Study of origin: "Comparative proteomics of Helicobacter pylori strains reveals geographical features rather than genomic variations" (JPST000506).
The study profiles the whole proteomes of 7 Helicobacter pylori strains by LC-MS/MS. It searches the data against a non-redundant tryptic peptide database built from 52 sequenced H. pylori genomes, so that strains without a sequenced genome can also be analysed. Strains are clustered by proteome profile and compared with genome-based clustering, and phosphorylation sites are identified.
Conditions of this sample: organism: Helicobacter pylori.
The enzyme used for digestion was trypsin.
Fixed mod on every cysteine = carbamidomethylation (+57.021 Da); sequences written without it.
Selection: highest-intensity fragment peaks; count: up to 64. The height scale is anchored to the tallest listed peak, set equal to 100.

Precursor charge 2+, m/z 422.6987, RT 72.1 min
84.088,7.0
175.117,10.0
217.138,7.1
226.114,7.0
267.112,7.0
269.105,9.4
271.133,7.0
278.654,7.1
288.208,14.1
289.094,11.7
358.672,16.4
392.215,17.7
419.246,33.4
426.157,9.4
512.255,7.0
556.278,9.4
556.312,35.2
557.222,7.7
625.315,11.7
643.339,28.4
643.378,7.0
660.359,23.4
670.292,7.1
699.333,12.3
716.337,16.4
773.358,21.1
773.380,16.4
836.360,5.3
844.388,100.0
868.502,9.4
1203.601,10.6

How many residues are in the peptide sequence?
Its length is 7 residues.

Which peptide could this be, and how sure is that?
AGCHMIR
Posterior probability: 0.99

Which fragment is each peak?
y1 (175.12), y4++ (278.65), y2 (288.21), b3 (289.09), y5++ (358.67), y3 (419.25), b4 (426.16), y4 (556.31), b6 (670.29), y5 (716.34), y6 (773.36)

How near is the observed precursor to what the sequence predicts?
Error in ppm: -1.8 (calculated m/z 422.6995).

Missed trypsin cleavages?
No, none.